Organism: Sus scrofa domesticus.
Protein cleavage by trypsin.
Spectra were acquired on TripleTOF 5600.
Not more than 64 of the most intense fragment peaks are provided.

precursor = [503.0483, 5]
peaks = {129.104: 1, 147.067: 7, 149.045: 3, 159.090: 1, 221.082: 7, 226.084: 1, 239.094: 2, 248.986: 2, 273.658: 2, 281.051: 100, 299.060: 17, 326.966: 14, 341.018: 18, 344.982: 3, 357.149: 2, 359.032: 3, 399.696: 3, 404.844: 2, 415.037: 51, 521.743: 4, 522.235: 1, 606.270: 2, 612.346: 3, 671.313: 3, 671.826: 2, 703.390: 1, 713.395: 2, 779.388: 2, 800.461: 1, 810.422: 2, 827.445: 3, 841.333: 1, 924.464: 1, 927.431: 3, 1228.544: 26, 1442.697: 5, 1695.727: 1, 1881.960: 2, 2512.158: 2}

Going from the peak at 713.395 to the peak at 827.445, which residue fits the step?
Here the gap is 114.050, a match for asparagine (N) with its residue mass of 114.043.

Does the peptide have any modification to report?
No, there is none to report.

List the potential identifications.
VLRNETNNQTIWDEHDNRTR (very high, 99%)

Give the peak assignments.
y9 at 1228.544, y11 at 1442.697, y8++ at 521.743, b7 at 827.445, y7 at 927.431, y10++ at 671.313, y6++ at 399.696, b5 at 612.346, y4++ at 273.658, b6 at 713.395, y9-NH3++ at 606.270, b7-NH3 at 810.422, Imm-W at 159.090, b8-NH3 at 924.464

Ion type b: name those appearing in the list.
b5, b6 and b7.

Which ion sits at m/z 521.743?
m/z 521.743, ion y8++, the last 8 residues (DEHDNRTR), charge 2+.